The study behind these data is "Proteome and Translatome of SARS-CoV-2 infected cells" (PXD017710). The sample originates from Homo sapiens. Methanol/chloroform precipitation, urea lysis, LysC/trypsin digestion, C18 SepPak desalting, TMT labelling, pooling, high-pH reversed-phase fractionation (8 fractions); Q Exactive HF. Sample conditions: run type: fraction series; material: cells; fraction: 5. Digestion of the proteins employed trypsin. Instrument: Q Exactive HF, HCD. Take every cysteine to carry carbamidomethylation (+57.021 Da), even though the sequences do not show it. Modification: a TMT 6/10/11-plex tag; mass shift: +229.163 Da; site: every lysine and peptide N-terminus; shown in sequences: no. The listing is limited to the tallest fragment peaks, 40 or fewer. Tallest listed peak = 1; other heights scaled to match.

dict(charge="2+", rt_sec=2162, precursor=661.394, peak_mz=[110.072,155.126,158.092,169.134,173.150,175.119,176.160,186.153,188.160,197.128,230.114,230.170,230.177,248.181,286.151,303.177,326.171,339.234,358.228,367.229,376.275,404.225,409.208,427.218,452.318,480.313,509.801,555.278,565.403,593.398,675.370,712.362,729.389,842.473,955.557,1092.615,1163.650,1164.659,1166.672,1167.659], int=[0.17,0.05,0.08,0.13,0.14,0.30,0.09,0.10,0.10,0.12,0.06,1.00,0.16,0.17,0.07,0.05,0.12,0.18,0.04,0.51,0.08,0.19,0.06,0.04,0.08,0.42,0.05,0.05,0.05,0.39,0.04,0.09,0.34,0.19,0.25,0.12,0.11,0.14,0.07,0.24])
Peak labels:
ion	m/z
imm. H	110.072
y1-NH3	158.092
internal PV-CO	169.134
y1	175.119
internal PV	197.128
internal TQ	230.114
whole tag	230.170
y2-NH3	286.151
y2	303.177
internal PVE	326.171
a1	339.234
b1	367.229
y3	404.225
internal PVET	427.218
a2	452.318
b2	480.313
internal PVETQ	555.278
a3	565.403
b3	593.398
y6-NH3	712.362
y6	729.389
y7	842.473
y8	955.557
Best hit: HLLPVETQR
ID confidence: 0.99
Other possibilities: nothing close
Backbone bonds with an ion: 6 of 8; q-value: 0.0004; Protein match: Cytoplasmic dynein 1 heavy chain 1 (DYNC1H1, Q14204); Location: 1559-1567; Observed mass: 1320.773 Da; Order taken from the database: P4-E6